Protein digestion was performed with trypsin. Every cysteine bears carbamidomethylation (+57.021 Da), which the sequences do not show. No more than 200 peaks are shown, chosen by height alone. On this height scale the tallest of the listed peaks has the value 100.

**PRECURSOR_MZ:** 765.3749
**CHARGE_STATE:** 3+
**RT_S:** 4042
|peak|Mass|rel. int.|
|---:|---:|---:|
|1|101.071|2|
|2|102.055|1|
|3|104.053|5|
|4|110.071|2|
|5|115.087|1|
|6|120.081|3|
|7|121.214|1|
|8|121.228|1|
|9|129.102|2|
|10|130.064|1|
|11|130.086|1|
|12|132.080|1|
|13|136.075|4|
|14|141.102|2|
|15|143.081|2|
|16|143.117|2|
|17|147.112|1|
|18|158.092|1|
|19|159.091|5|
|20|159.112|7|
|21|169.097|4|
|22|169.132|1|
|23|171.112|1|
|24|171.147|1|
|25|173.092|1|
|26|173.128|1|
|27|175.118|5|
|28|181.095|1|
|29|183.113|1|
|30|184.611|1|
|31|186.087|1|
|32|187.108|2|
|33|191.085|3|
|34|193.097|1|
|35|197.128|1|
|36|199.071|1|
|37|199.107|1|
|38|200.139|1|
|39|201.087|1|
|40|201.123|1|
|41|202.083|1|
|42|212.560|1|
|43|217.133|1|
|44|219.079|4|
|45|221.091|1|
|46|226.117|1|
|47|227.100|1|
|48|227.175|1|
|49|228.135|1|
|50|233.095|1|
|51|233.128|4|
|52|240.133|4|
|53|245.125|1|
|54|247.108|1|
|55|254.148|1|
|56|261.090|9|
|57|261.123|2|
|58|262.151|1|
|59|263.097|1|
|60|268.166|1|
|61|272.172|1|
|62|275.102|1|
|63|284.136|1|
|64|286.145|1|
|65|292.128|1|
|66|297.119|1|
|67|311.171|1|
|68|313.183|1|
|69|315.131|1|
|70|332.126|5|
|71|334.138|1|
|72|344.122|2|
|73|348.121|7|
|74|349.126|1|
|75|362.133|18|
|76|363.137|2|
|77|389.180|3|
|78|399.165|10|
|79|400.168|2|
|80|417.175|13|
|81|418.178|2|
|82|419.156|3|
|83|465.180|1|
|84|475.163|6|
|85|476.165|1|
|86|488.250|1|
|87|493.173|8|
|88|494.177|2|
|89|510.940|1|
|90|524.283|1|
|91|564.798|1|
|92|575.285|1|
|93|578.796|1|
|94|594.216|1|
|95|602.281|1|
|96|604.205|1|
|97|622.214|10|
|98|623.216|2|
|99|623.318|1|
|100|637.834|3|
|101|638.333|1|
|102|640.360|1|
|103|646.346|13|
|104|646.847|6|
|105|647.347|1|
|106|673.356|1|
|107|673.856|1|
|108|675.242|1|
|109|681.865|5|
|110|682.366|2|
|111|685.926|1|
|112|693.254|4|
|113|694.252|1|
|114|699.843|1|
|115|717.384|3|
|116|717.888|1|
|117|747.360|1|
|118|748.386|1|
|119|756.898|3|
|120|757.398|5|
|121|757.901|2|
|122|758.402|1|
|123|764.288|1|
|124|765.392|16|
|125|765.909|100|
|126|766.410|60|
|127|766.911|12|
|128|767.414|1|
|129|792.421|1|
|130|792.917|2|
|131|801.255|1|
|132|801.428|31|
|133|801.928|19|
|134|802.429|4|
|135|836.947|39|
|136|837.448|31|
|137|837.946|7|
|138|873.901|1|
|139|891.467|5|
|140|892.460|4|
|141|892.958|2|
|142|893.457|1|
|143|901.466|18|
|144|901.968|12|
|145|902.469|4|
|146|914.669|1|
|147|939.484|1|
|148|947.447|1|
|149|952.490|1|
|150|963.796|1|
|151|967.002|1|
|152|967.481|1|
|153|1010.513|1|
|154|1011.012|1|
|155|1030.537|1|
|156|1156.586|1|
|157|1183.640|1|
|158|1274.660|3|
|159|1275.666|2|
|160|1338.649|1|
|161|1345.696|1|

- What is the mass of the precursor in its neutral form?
  2293.103 Da [(m/z − 1.00728) × 3].

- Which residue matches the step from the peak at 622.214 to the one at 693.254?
  The spacing of 71.040 matches alanine (A), whose residue mass is 71.037.

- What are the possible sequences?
  (-17.03)-QYSMEAAPAAPFRPSQGFLSR (prob. 0.99)

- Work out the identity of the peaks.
  * 836.947 = y16 2+
* 801.428 = y15 2+
* 837.448 = y16 2+ M+1
* 801.928 = y15 2+ M+1
* 901.466 = y17 2+
* 362.133 = b3
* 646.346 = y11 2+
* 901.968 = y17 2+ M+1
* 622.214 = b5
* 261.090 = internal ME
* 493.173 = b4
* 348.121 = internal SME
* 837.946 = y16 2+ M+2
* 475.163 = b4-H2O
* 646.847 = y11 2+ M+1
* 175.118 = y1
* 891.467 = y8
* 104.053 = imm M
* 757.398 = y14-NH3 2+
* 332.126 = internal MEA
* 681.865 = y12 2+
* 693.254 = b6
* 240.133 = internal AAP
* 892.460 = y8 M+1
* 219.079 = internal SM
* 802.429 = y15 2+ M+2
* 902.469 = y17 2+ M+2
* 169.097 = internal AP
* 136.075 = imm Y
* 717.384 = y13 2+
* 1274.660 = y11-NH3
* 419.156 = internal SMEA
* 191.085 = internal SM-CO
* 120.081 = imm F
* 637.834 = y11-NH3 2+
* 756.898 = y14-H2O 2+
* 101.071 = imm Q
* 792.917 = y15-NH3 2+
* 494.177 = b4 M+1
* 623.216 = b5 M+1
* 682.366 = y12 2+ M+1
* 757.901 = y14-NH3 2+ M+1
* 344.122 = b3-H2O
* 363.137 = b3 M+1
* 1275.666 = y11-NH3 M+1
* 141.102 = internal AP-CO
* 143.081 = internal AA
* 311.171 = internal AAPA
* 275.102 = b2
* 673.356 = y12-NH3 2+
* 640.360 = internal PAAPFR
* 201.123 = internal LS
* 694.252 = b6 M+1
* 675.242 = b6-H2O
* 717.888 = y13 2+ M+1
* 173.128 = internal LS-CO
* 245.125 = y2-NH3
* 334.138 = a3
* 792.421 = y15-H2O 2+
* 647.347 = y11 2+ M+2
* 638.333 = y11-NH3 2+ M+1
* 201.087 = internal EA
* 604.205 = b5-H2O
* 262.151 = y2
* 476.165 = b4-H2O M+1
* 183.113 = internal LS-H2O
* 893.457 = y8 M+2
* 673.856 = y12-NH3 2+ M+1
* 1345.696 = y12-NH3
* 102.055 = imm E
* 1030.537 = y9-NH3
* 1010.513 = y19 2+
* 758.402 = y14-NH3 2+ M+2
* 1011.012 = y19 2+ M+1
* 524.283 = y9 2+
* 465.180 = a4
* 186.087 = internal QG
* 594.216 = a5
* 115.087 = internal AA-CO
* 349.126 = internal SME M+1
* 158.092 = y1-NH3
* 247.108 = a2
* 233.095 = internal ME-CO
* 173.092 = internal EA-CO